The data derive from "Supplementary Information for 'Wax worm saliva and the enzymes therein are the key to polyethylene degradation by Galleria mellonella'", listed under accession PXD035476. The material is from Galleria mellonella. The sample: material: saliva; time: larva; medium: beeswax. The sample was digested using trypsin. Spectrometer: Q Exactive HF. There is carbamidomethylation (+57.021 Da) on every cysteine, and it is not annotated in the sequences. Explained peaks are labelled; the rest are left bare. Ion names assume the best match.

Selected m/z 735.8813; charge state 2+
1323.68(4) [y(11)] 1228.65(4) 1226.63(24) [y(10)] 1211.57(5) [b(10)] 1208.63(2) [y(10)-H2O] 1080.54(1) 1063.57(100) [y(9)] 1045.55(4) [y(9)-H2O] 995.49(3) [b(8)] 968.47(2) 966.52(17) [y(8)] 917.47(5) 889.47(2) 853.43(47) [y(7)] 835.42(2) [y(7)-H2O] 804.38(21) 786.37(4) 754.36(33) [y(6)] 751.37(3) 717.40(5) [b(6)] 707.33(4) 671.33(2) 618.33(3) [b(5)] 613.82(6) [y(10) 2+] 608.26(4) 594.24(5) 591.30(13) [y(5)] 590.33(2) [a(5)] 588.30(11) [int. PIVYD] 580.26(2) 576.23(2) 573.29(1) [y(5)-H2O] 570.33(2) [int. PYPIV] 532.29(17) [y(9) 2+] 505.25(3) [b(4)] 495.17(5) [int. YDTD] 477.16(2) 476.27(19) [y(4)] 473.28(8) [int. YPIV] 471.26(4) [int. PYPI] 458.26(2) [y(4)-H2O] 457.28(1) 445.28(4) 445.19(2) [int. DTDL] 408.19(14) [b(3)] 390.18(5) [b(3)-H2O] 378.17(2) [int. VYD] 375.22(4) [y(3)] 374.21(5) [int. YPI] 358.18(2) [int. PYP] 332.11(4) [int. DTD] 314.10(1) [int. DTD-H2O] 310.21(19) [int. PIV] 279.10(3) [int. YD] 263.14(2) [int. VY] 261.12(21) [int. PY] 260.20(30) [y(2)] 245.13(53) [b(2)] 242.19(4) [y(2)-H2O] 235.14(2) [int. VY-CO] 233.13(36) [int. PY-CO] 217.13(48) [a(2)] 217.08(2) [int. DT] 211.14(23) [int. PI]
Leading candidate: FPYPIVYDTDLK
Estimated confidence: 0.99
Modifications: none; Chemical formula: C72H103N13O20; Theoretical neutral mass: 1469.7442 Da; Precursor error: +2.6 ppm; Intensity explained: 90%; Cleavages seen: 10 of 11; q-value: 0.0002; Precursor neutral mass: 1469.748 Da